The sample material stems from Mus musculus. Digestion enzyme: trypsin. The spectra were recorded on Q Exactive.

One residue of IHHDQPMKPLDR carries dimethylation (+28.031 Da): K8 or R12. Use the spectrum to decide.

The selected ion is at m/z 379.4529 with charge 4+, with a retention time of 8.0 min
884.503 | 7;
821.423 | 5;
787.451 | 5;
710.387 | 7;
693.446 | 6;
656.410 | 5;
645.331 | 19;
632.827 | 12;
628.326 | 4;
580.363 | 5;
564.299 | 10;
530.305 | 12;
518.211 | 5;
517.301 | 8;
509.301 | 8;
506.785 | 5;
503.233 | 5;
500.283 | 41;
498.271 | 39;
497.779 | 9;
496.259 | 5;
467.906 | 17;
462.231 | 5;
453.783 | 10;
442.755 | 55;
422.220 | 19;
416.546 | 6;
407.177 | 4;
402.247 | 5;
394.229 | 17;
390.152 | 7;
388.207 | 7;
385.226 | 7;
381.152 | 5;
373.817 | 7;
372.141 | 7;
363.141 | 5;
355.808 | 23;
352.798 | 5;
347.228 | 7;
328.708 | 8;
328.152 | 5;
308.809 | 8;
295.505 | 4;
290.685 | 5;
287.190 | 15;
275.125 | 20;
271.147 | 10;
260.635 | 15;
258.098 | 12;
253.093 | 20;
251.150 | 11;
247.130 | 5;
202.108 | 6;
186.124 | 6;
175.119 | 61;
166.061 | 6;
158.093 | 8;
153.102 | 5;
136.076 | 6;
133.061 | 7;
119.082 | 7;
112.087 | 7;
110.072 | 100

The site of modification is K8; the peptide is IHHDQPMK(me2)PLDR. What is seen for y1 at 175.119 and y4 at 500.283 fits K8 and does not fit R12.

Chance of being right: 0.90
Peak annotations: y1 175.119; y4 500.283; y5 656.410; y5^2+ 328.708; y6 787.451; y6^2+ 394.229; y7 884.503; y7^2+ 442.755; y7^3+ 295.505; y8^2+ 506.785; y9^2+ 564.299; y10^2+ 632.827; y10^3+ 422.220; y11^3+ 467.906; b2 251.150; b3 388.207; b4 503.233; y1-17 158.093; y8-18^2+ 497.779; y8-17^2+ 498.271; HH-28 internal 247.130; HD internal 253.093; HH internal 275.125; HDQ internal 381.152; PMK(me2) internal 385.226; HHD internal 390.152; HHDQ internal 518.211; PMK(me2)PLD internal 710.387; immonium H 110.072; immonium R-17 112.087